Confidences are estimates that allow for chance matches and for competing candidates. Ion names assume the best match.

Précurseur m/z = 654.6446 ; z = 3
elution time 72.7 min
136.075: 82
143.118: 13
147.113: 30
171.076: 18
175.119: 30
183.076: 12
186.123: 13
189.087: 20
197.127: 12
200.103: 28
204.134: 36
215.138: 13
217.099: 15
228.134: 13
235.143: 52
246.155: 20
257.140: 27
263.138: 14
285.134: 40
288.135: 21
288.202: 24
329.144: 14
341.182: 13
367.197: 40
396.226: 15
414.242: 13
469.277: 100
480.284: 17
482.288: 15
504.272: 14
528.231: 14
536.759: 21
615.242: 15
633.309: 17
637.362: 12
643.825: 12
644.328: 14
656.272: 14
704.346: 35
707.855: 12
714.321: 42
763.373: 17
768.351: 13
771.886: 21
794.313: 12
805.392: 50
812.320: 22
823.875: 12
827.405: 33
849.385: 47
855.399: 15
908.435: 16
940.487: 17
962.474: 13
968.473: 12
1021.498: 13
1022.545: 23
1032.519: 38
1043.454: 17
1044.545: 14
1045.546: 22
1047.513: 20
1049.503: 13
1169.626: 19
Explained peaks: y1 (175.119); b2 (200.103); y6 (855.399); y3 (482.288); y12²⁺ (768.351); b2-NH3 (183.076); y7 (968.473); y13-NH3²⁺ (823.875)
Assignment: AQVQLDSDHLEEDIH(+57.02)R
ID confidence: unlikely

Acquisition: Source organism: Mus musculus. Conditions of this sample: genotype: wild type. Proteolysis: trypsin. Recorded with HCD fragmentation (instrument: Q Exactive Plus).